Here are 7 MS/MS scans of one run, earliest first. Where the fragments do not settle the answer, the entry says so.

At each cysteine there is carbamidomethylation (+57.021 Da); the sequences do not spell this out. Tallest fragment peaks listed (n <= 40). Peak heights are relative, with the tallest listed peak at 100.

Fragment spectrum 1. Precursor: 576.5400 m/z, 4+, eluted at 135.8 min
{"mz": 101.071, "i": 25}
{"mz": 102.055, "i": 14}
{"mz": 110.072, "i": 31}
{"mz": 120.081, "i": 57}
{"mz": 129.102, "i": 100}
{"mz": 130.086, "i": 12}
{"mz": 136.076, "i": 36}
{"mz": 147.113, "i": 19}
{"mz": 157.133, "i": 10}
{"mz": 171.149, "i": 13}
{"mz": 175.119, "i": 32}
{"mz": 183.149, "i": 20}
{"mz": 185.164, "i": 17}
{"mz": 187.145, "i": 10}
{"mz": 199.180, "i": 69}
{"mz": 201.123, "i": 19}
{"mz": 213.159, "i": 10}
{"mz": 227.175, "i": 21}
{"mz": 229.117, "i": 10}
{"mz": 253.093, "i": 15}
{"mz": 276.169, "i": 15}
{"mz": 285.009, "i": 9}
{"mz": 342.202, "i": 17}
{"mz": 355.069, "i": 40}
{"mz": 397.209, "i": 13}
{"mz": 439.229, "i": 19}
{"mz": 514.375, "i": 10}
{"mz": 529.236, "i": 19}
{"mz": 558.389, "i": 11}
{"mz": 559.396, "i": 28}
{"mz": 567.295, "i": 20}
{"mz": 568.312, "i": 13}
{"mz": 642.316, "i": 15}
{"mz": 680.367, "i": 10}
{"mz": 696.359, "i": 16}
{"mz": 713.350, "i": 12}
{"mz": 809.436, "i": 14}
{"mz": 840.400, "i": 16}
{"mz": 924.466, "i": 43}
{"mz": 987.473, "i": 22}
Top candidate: LYHDIAQQAFKFCLQYTR via the M+1 peak (prob. 0.70); alternatively LYHDIAQ[+0.9840]QAFKFCLQYTR (prob. 0.10); alternatively LYHDIAQQ[+0.9840]AFKFCLQYTR (prob. 0.10)
Fragment ions under the best match:
{"mz": 101.071, "i": 25} "imm Q"
{"mz": 102.055, "i": 14} "?"
{"mz": 110.072, "i": 31} "imm H"
{"mz": 120.081, "i": 57} "imm F"
{"mz": 129.102, "i": 100} "?"
{"mz": 130.086, "i": 12} "?"
{"mz": 136.076, "i": 36} "imm Y"
{"mz": 147.113, "i": 19} "?"
{"mz": 157.133, "i": 10} "?"
{"mz": 171.149, "i": 13} "?"
{"mz": 175.119, "i": 32} "y(1)"
{"mz": 183.149, "i": 20} "?"
{"mz": 185.164, "i": 17} "?"
{"mz": 187.145, "i": 10} "?"
{"mz": 199.180, "i": 69} "?"
{"mz": 201.123, "i": 19} "?"
{"mz": 213.159, "i": 10} "?"
{"mz": 227.175, "i": 21} "?"
{"mz": 229.117, "i": 10} "?"
{"mz": 253.093, "i": 15} "?"
{"mz": 276.169, "i": 15} "y(2)"
{"mz": 285.009, "i": 9} "?"
{"mz": 342.202, "i": 17} "?"
{"mz": 355.069, "i": 40} "?"
{"mz": 397.209, "i": 13} "?"
{"mz": 439.229, "i": 19} "y(3)"
{"mz": 514.375, "i": 10} "?"
{"mz": 529.236, "i": 19} "b(4)"
{"mz": 558.389, "i": 11} "?"
{"mz": 559.396, "i": 28} "?"
{"mz": 567.295, "i": 20} "y(4)"
{"mz": 568.312, "i": 13} "?"
{"mz": 642.316, "i": 15} "b(5)"
{"mz": 680.367, "i": 10} "y(5)"
{"mz": 696.359, "i": 16} "?"
{"mz": 713.350, "i": 12} "b(6)"
{"mz": 809.436, "i": 14} "?"
{"mz": 840.400, "i": 16} "y(6)"
{"mz": 924.466, "i": 43} "?"
{"mz": 987.473, "i": 22} "y(7)"

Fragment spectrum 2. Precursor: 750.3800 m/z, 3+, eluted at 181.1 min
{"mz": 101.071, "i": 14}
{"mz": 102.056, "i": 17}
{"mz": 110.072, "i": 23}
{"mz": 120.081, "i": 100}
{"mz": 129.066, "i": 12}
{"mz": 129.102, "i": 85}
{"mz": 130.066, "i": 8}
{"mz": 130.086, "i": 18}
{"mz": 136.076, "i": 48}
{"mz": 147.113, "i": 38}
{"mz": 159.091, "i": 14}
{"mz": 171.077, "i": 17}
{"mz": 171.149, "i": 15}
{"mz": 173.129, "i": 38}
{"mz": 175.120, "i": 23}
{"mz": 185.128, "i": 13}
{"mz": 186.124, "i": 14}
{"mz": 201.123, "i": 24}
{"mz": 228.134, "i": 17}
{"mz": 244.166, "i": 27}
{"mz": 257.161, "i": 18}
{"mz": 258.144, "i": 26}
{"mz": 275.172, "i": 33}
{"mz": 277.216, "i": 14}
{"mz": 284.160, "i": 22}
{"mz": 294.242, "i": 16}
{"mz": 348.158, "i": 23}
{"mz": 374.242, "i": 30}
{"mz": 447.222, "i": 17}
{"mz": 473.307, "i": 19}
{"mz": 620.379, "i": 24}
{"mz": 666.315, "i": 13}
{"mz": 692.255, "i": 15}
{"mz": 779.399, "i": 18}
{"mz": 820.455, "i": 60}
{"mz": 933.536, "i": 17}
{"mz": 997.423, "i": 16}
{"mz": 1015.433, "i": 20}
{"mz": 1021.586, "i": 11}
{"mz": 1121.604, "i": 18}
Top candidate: FGKYSTDESITSLAEFVVQK (prob. 0.90)
Modifications: none
Chemical formula: C102H157N23O34
Calculated mass: 2248.1263 Da
Cleavages seen: 9 of 19
Fragment ions:
{"mz": 101.071, "i": 14} "imm Q"
{"mz": 102.056, "i": 17} "imm E"
{"mz": 110.072, "i": 23} "?"
{"mz": 120.081, "i": 100} "imm F"
{"mz": 129.066, "i": 12} "?"
{"mz": 129.102, "i": 85} "y(1)-H2O"
{"mz": 130.066, "i": 8} "?"
{"mz": 130.086, "i": 18} "y(1)-NH3"
{"mz": 136.076, "i": 48} "imm Y"
{"mz": 147.113, "i": 38} "y(1)"
{"mz": 159.091, "i": 14} "?"
{"mz": 171.077, "i": 17} "?"
{"mz": 171.149, "i": 15} "?"
{"mz": 173.129, "i": 38} "int(SI-CO)"
{"mz": 175.120, "i": 23} "?"
{"mz": 185.128, "i": 13} "int(LA)"
{"mz": 186.124, "i": 14} "int(GK)"
{"mz": 201.123, "i": 24} "int(SI)"
{"mz": 228.134, "i": 17} "int(VQ)"
{"mz": 244.166, "i": 27} "?"
{"mz": 257.161, "i": 18} "y(2)-H2O"
{"mz": 258.144, "i": 26} "y(2)-NH3"
{"mz": 275.172, "i": 33} "y(2)"
{"mz": 277.216, "i": 14} "?"
{"mz": 284.160, "i": 22} "?"
{"mz": 294.242, "i": 16} "?"
{"mz": 348.158, "i": 23} "?"
{"mz": 374.242, "i": 30} "y(3)"
{"mz": 447.222, "i": 17} "int(AEFV)"
{"mz": 473.307, "i": 19} "y(4)"
{"mz": 620.379, "i": 24} "y(5)"
{"mz": 666.315, "i": 13} "b(6)-H2O"
{"mz": 692.255, "i": 15} "?"
{"mz": 779.399, "i": 18} "?"
{"mz": 820.455, "i": 60} "y(7)"
{"mz": 933.536, "i": 17} "y(8)"
{"mz": 997.423, "i": 16} "b(9)-H2O"
{"mz": 1015.433, "i": 20} "b(9)"
{"mz": 1021.586, "i": 11} "?"
{"mz": 1121.604, "i": 18} "y(10)"

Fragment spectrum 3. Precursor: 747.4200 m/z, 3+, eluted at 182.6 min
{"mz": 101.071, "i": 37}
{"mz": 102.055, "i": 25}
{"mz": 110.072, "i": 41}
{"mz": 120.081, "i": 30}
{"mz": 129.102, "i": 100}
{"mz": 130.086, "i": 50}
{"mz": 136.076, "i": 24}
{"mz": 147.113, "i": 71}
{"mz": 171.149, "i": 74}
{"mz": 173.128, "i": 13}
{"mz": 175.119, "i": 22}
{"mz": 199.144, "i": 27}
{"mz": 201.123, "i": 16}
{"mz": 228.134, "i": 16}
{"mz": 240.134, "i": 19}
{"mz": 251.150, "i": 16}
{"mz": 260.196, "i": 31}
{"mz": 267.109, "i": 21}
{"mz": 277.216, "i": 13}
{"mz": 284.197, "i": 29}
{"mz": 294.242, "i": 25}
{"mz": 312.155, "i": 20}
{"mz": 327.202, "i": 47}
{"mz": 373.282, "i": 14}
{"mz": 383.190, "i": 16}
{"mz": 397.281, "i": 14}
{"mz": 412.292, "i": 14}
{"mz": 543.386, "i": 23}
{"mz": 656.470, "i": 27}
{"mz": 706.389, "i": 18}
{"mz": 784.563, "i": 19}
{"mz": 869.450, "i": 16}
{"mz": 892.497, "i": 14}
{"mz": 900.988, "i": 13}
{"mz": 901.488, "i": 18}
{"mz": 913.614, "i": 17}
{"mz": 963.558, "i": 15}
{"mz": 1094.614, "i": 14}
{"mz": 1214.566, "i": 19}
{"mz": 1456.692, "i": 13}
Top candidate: VVQLHEYSEELEKLGILIK (prob. 0.99)
Modifications: none
Chemical formula: C103H170N24O31
Calculated mass: 2239.2464 Da
Cleavages seen: 13 of 18
Fragment ions:
{"mz": 101.071, "i": 37} "imm Q"
{"mz": 102.055, "i": 25} "imm E"
{"mz": 110.072, "i": 41} "imm H"
{"mz": 120.081, "i": 30} "?"
{"mz": 129.102, "i": 100} "y(1)-H2O"
{"mz": 130.086, "i": 50} "y(1)-NH3"
{"mz": 136.076, "i": 24} "imm Y"
{"mz": 147.113, "i": 71} "y(1)"
{"mz": 171.149, "i": 74} "a(2)"
{"mz": 173.128, "i": 13} "?"
{"mz": 175.119, "i": 22} "?"
{"mz": 199.144, "i": 27} "b(2)"
{"mz": 201.123, "i": 16} "?"
{"mz": 228.134, "i": 16} "int(VQ)"
{"mz": 240.134, "i": 19} "?"
{"mz": 251.150, "i": 16} "int(LH)"
{"mz": 260.196, "i": 31} "y(2)"
{"mz": 267.109, "i": 21} "int(HE)"
{"mz": 277.216, "i": 13} "?"
{"mz": 284.197, "i": 29} "int(LGI)"
{"mz": 294.242, "i": 25} "?"
{"mz": 312.155, "i": 20} "?"
{"mz": 327.202, "i": 47} "b(3)"
{"mz": 373.282, "i": 14} "y(3)"
{"mz": 383.190, "i": 16} "?"
{"mz": 397.281, "i": 14} "int(LGIL)"
{"mz": 412.292, "i": 14} "int(KLGI)"
{"mz": 543.386, "i": 23} "y(5)"
{"mz": 656.470, "i": 27} "y(6)"
{"mz": 706.389, "i": 18} "b(6)"
{"mz": 784.563, "i": 19} "y(7)"
{"mz": 869.450, "i": 16} "b(7)"
{"mz": 892.497, "i": 14} "?"
{"mz": 900.988, "i": 13} "y(15)(2+)"
{"mz": 901.488, "i": 18} "y(15)(2+) iso1"
{"mz": 913.614, "i": 17} "y(8)"
{"mz": 963.558, "i": 15} "?"
{"mz": 1094.614, "i": 14} "?"
{"mz": 1214.566, "i": 19} "b(10)"
{"mz": 1456.692, "i": 13} "b(12)"

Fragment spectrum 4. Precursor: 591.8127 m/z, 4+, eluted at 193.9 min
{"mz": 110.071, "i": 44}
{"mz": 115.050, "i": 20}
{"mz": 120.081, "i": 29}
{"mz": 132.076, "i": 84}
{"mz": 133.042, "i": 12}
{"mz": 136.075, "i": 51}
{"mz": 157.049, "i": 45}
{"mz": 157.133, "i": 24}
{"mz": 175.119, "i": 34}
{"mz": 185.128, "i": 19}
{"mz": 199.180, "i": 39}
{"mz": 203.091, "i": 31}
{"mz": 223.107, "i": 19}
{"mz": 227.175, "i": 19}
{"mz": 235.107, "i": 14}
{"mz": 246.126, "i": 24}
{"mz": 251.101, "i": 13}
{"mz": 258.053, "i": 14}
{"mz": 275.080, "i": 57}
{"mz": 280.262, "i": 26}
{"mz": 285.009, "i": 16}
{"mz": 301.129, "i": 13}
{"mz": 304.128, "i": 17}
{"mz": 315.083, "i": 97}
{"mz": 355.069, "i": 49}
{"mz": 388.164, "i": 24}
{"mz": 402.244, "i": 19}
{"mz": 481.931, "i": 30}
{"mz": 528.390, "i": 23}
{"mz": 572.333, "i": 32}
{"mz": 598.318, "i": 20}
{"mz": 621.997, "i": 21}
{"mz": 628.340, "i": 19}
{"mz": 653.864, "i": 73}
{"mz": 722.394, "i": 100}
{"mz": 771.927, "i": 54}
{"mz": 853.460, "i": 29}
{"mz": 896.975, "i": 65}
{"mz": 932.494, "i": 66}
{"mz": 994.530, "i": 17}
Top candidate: NCLLASYVHYVFRLPEVQR (prob. 0.99)
Modifications: only the fixed ones
Chemical formula: C108H166N30O28S
Calculated mass: 2363.2209 Da
Cleavages seen: 12 of 18
Fragment ions:
{"mz": 110.071, "i": 44} "imm H"
{"mz": 115.050, "i": 20} "?"
{"mz": 120.081, "i": 29} "imm F"
{"mz": 132.076, "i": 84} "?"
{"mz": 133.042, "i": 12} "imm C(cam)"
{"mz": 136.075, "i": 51} "imm Y"
{"mz": 157.049, "i": 45} "?"
{"mz": 157.133, "i": 24} "int(LA-CO)"
{"mz": 175.119, "i": 34} "y(1)"
{"mz": 185.128, "i": 19} "int(LA)"
{"mz": 199.180, "i": 39} "int(LL-CO)"
{"mz": 203.091, "i": 31} "?"
{"mz": 223.107, "i": 19} "int(SY-CO)"
{"mz": 227.175, "i": 19} "int(LL)"
{"mz": 235.107, "i": 14} "?"
{"mz": 246.126, "i": 24} "?"
{"mz": 251.101, "i": 13} "int(SY)"
{"mz": 258.053, "i": 14} "b(2)-NH3"
{"mz": 275.080, "i": 57} "b(2)"
{"mz": 280.262, "i": 26} "?"
{"mz": 285.009, "i": 16} "?"
{"mz": 301.129, "i": 13} "int(HY)"
{"mz": 304.128, "i": 17} "?"
{"mz": 315.083, "i": 97} "?"
{"mz": 355.069, "i": 49} "?"
{"mz": 388.164, "i": 24} "b(3)"
{"mz": 402.244, "i": 19} "y(3)"
{"mz": 481.931, "i": 30} "y(11)(3+)"
{"mz": 528.390, "i": 23} "?"
{"mz": 572.333, "i": 32} "y(9)(2+)"
{"mz": 598.318, "i": 20} "y(14)(3+)"
{"mz": 621.997, "i": 21} "y(15)(3+)"
{"mz": 628.340, "i": 19} "y(5)"
{"mz": 653.864, "i": 73} "y(10)(2+)"
{"mz": 722.394, "i": 100} "y(11)(2+)"
{"mz": 771.927, "i": 54} "y(12)(2+)"
{"mz": 853.460, "i": 29} "y(13)(2+)"
{"mz": 896.975, "i": 65} "y(14)(2+)"
{"mz": 932.494, "i": 66} "y(15)(2+)"
{"mz": 994.530, "i": 17} "?"

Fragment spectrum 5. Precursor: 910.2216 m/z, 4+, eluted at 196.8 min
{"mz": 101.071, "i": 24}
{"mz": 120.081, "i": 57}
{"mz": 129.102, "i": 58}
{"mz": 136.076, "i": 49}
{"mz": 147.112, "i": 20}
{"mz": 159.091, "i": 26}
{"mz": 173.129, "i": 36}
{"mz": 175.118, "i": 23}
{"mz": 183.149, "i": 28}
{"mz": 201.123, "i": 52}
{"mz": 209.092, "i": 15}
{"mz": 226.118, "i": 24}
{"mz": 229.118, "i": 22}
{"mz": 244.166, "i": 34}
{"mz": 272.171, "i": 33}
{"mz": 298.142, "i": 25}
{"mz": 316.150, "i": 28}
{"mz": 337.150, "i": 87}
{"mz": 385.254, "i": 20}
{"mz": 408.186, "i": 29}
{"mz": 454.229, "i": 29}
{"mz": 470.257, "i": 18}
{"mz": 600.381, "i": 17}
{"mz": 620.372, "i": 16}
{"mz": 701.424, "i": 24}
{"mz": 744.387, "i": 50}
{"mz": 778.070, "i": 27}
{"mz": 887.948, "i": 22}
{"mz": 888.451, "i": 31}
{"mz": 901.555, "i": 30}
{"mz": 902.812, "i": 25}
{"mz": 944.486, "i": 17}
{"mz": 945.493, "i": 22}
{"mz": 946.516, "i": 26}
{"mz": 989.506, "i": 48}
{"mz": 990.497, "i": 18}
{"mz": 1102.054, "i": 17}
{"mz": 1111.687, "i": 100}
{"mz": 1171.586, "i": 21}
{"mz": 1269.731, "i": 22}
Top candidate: EPQAKPQLDLSIDSLDLSCEEGTPLSITSKLPR (prob. 0.90)
Modifications: only the fixed ones
Chemical formula: C156H261N41O56S
Calculated mass: 3636.8557 Da
Cleavages seen: 11 of 32
Fragment ions:
{"mz": 101.071, "i": 24} "imm Q"
{"mz": 120.081, "i": 57} "?"
{"mz": 129.102, "i": 58} "?"
{"mz": 136.076, "i": 49} "?"
{"mz": 147.112, "i": 20} "?"
{"mz": 159.091, "i": 26} "?"
{"mz": 173.129, "i": 36} "int(LS-CO)"
{"mz": 175.118, "i": 23} "y(1)"
{"mz": 183.149, "i": 28} "?"
{"mz": 201.123, "i": 52} "int(LS)"
{"mz": 209.092, "i": 15} "b(2)-H2O"
{"mz": 226.118, "i": 24} "int(PQ)"
{"mz": 229.118, "i": 22} "int(LD)"
{"mz": 244.166, "i": 34} "?"
{"mz": 272.171, "i": 33} "y(2)"
{"mz": 298.142, "i": 25} "?"
{"mz": 316.150, "i": 28} "int(DLS)"
{"mz": 337.150, "i": 87} "b(3)-H2O"
{"mz": 385.254, "i": 20} "y(3)"
{"mz": 408.186, "i": 29} "b(4)-H2O"
{"mz": 454.229, "i": 29} "int(PQLD)"
{"mz": 470.257, "i": 18} "int(QLDL)"
{"mz": 600.381, "i": 17} "y(5)"
{"mz": 620.372, "i": 16} "?"
{"mz": 701.424, "i": 24} "y(6)"
{"mz": 744.387, "i": 50} "?"
{"mz": 778.070, "i": 27} "?"
{"mz": 887.948, "i": 22} "y(16)(2+)"
{"mz": 888.451, "i": 31} "y(16)(2+) iso1"
{"mz": 901.555, "i": 30} "y(8)"
{"mz": 902.812, "i": 25} "?"
{"mz": 944.486, "i": 17} "y(17)(2+)"
{"mz": 945.493, "i": 22} "?"
{"mz": 946.516, "i": 26} "?"
{"mz": 989.506, "i": 48} "b(9)-H2O"
{"mz": 990.497, "i": 18} "b(9)-NH3"
{"mz": 1102.054, "i": 17} "y(20)(2+)"
{"mz": 1111.687, "i": 100} "y(10)"
{"mz": 1171.586, "i": 21} "?"
{"mz": 1269.731, "i": 22} "y(12)"

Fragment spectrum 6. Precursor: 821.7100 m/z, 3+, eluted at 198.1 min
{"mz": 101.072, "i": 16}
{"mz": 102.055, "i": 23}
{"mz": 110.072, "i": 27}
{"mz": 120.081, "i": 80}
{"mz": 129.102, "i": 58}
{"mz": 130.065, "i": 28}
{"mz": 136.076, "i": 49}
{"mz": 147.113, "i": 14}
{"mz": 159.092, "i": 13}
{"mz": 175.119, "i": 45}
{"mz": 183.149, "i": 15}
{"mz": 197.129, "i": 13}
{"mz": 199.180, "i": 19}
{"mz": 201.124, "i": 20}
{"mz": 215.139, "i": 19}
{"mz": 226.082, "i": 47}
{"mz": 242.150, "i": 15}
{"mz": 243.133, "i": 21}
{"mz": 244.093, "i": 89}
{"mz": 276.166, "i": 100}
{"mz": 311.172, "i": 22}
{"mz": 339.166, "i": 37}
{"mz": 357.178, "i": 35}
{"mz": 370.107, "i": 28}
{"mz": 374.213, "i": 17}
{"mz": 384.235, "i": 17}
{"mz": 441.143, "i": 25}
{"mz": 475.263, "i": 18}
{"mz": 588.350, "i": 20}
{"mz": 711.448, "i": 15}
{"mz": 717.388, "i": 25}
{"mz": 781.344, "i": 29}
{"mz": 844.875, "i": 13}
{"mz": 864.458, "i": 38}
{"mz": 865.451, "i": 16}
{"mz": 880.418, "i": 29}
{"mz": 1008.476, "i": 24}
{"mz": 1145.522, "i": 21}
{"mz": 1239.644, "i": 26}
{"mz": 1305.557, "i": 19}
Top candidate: ENLIELM[+15.9949]ADICHQVFNEDTR (prob. 0.90)
Modifications: oxidation on M7
Chemical formula: C103H163N29O37S2
Calculated mass: 2462.1206 Da
Cleavages seen: 9 of 19
Fragment ions:
{"mz": 101.072, "i": 16} "imm Q"
{"mz": 102.055, "i": 23} "a(1)"
{"mz": 110.072, "i": 27} "imm H"
{"mz": 120.081, "i": 80} "imm F"
{"mz": 129.102, "i": 58} "?"
{"mz": 130.065, "i": 28} "?"
{"mz": 136.076, "i": 49} "?"
{"mz": 147.113, "i": 14} "?"
{"mz": 159.092, "i": 13} "?"
{"mz": 175.119, "i": 45} "y(1)"
{"mz": 183.149, "i": 15} "?"
{"mz": 197.129, "i": 13} "?"
{"mz": 199.180, "i": 19} "?"
{"mz": 201.124, "i": 20} "?"
{"mz": 215.139, "i": 19} "int(IE-CO)"
{"mz": 226.082, "i": 47} "b(2)-H2O"
{"mz": 242.150, "i": 15} "?"
{"mz": 243.133, "i": 21} "int(IE)"
{"mz": 244.093, "i": 89} "b(2)"
{"mz": 276.166, "i": 100} "y(2)"
{"mz": 311.172, "i": 22} "?"
{"mz": 339.166, "i": 37} "b(3)-H2O"
{"mz": 357.178, "i": 35} "b(3)"
{"mz": 370.107, "i": 28} "?"
{"mz": 374.213, "i": 17} "?"
{"mz": 384.235, "i": 17} "?"
{"mz": 441.143, "i": 25} "?"
{"mz": 475.263, "i": 18} "?"
{"mz": 588.350, "i": 20} "?"
{"mz": 711.448, "i": 15} "?"
{"mz": 717.388, "i": 25} "?"
{"mz": 781.344, "i": 29} "y(6)"
{"mz": 844.875, "i": 13} "?"
{"mz": 864.458, "i": 38} "?"
{"mz": 865.451, "i": 16} "?"
{"mz": 880.418, "i": 29} "y(7)"
{"mz": 1008.476, "i": 24} "y(8)"
{"mz": 1145.522, "i": 21} "y(9)"
{"mz": 1239.644, "i": 26} "?"
{"mz": 1305.557, "i": 19} "y(10)"

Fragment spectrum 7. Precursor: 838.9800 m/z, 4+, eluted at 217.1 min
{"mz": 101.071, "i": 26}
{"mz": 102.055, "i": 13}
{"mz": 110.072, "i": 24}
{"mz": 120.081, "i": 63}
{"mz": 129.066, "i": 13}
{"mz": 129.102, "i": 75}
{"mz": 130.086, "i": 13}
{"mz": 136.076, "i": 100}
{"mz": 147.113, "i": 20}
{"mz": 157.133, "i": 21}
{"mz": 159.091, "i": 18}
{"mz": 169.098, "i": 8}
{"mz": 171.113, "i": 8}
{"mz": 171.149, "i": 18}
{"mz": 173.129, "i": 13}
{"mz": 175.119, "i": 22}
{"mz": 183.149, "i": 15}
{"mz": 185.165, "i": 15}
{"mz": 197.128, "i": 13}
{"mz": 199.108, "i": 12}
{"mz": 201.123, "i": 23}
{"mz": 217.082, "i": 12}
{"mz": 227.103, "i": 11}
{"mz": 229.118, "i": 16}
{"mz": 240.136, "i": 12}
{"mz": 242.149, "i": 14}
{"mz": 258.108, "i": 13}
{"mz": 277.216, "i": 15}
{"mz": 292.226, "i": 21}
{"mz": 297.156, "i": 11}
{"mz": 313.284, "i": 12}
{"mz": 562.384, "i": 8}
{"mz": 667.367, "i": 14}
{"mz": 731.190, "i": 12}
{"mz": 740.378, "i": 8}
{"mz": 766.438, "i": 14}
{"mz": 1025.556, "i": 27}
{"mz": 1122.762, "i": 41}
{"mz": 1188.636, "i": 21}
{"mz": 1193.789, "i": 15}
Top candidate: KPEIAQVTSAYVASGSEQLSLAPGQLILILKK (prob. 0.60)
Fragment ions:
{"mz": 101.071, "i": 26} "imm Q"
{"mz": 102.055, "i": 13} "imm E"
{"mz": 110.072, "i": 24} "?"
{"mz": 120.081, "i": 63} "?"
{"mz": 129.066, "i": 13} "?"
{"mz": 129.102, "i": 75} "y(1)-H2O"
{"mz": 130.086, "i": 13} "y(1)-NH3"
{"mz": 136.076, "i": 100} "imm Y"
{"mz": 147.113, "i": 20} "y(1)"
{"mz": 157.133, "i": 21} "?"
{"mz": 159.091, "i": 18} "?"
{"mz": 169.098, "i": 8} "b(3)-H2O(2+)"
{"mz": 171.113, "i": 8} "?"
{"mz": 171.149, "i": 18} "?"
{"mz": 173.129, "i": 13} "?"
{"mz": 175.119, "i": 22} "?"
{"mz": 183.149, "i": 15} "?"
{"mz": 185.165, "i": 15} "?"
{"mz": 197.128, "i": 13} "?"
{"mz": 199.108, "i": 12} "?"
{"mz": 201.123, "i": 23} "?"
{"mz": 217.082, "i": 12} "?"
{"mz": 227.103, "i": 11} "?"
{"mz": 229.118, "i": 16} "?"
{"mz": 240.136, "i": 12} "?"
{"mz": 242.149, "i": 14} "?"
{"mz": 258.108, "i": 13} "?"
{"mz": 277.216, "i": 15} "?"
{"mz": 292.226, "i": 21} "?"
{"mz": 297.156, "i": 11} "?"
{"mz": 313.284, "i": 12} "?"
{"mz": 562.384, "i": 8} "?"
{"mz": 667.367, "i": 14} "b(6)"
{"mz": 731.190, "i": 12} "?"
{"mz": 740.378, "i": 8} "?"
{"mz": 766.438, "i": 14} "b(7)"
{"mz": 1025.556, "i": 27} "b(10)"
{"mz": 1122.762, "i": 41} "y(10)"
{"mz": 1188.636, "i": 21} "b(11)"
{"mz": 1193.789, "i": 15} "y(11)"

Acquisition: Sampled organism(s): Homo sapiens. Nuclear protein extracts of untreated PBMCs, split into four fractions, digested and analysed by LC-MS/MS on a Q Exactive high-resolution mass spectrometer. Experimental condition: material: peripheral blood mononuclear cells; treatment: untreated control; extract: nuclear proteins; method: Q Exactive LC-MS/MS. Digestion of the proteins employed trypsin. Fragmentation was carried out by HCD.